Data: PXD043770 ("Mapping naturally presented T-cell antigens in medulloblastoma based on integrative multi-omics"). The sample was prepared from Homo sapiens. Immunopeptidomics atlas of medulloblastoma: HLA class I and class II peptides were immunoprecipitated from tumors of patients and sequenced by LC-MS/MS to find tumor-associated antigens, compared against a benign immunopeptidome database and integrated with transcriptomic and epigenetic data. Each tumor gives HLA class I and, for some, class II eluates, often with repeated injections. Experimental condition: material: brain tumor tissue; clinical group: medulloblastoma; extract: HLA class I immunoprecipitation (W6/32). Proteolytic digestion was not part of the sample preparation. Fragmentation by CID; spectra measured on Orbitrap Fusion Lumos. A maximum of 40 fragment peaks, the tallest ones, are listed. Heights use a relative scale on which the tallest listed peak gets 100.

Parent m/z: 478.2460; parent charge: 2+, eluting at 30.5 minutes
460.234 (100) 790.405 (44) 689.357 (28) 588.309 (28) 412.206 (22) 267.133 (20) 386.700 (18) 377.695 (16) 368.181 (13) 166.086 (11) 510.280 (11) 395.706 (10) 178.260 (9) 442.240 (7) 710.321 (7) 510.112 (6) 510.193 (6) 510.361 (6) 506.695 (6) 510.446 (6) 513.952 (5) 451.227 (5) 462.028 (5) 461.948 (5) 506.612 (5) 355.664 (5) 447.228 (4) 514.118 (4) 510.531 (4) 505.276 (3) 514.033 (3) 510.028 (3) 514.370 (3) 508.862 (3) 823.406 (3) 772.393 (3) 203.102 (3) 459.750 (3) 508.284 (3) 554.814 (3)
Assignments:
mz,ion
166.086,y1 +F
267.133,y2 +T
368.181,y3 +T
588.309,b6
689.357,b7 +T
790.405,b8 +T
395.706,b8²⁺
772.393,b8-H2O
386.700,b8-H2O²⁺
ID: SRASSVTTF - strong, 90%
PTMs: none; Elemental formula: C40H66N12O15; Calculated mass: 954.4771 Da; Precursor error: +0.4 ppm; Matched intensity: 39%; Neutral mass: 954.477 Da